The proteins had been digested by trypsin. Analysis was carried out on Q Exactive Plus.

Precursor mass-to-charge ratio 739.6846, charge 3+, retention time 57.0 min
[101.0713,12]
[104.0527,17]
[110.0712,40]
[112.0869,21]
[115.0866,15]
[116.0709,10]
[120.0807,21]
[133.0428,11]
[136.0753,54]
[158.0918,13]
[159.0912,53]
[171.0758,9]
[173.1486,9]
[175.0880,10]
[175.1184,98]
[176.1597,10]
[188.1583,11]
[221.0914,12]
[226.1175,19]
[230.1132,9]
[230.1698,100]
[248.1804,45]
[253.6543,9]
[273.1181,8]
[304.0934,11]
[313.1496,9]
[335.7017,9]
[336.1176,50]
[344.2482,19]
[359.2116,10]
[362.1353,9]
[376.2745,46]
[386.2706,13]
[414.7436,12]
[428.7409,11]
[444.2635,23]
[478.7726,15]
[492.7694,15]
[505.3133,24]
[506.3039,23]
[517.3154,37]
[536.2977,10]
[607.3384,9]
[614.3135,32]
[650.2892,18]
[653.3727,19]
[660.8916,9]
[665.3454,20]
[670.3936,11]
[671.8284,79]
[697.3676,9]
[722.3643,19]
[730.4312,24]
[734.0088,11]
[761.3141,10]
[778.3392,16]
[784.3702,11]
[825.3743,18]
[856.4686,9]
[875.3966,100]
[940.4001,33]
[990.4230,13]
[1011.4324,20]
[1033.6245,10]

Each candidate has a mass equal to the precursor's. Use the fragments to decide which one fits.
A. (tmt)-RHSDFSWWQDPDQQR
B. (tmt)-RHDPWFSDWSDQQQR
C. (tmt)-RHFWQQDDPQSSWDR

Option C: (tmt)-RHFWQQDDPQSSWDR.

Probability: 99%
Peaks accounted for: 101.0713 = imm(Q); 110.0712 = imm(H); 112.0869 = imm(R-NH3); 120.0807 = imm(F); 158.0918 = y1-NH3; 159.0912 = imm(W); 175.1184 = y1; 226.1175 = int. PQ; 230.1698 = whole tag; 253.6543 = b2-NH3++; 273.1181 = y2-NH3; 313.1496 = int. PQS; 335.7017 = b3++; 386.2706 = b1; 428.7409 = b4++; 492.7694 = b5++; 505.3133 = b2-H2O; 506.3039 = b2-NH3; 614.3135 = b7++; 650.2892 = y5; 653.3727 = b3-NH3; 670.3936 = b3; 671.8284 = b8++; 734.0088 = precursor-NH3+++; 761.3141 = y6-NH3; 778.3392 = y6; 784.3702 = b10++; 856.4686 = b4; 875.3966 = y7; 990.4230 = y8